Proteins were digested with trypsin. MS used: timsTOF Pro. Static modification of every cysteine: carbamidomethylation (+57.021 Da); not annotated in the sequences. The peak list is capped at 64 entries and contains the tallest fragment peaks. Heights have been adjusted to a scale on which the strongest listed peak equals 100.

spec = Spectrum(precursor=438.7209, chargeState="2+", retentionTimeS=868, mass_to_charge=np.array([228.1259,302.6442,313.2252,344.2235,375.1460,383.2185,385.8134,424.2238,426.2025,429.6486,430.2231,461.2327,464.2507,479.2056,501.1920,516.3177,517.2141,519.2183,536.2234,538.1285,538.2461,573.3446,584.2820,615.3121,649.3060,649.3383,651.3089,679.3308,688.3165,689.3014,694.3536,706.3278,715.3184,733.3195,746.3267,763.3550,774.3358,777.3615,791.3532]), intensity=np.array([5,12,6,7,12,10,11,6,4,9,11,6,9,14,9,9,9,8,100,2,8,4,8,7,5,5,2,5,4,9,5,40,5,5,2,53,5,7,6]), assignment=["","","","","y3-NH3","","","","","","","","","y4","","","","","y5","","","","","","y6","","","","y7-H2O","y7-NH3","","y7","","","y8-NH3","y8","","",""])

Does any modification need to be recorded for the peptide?
No, none to report.

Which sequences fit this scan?
LGGIGSCGR, probability 99%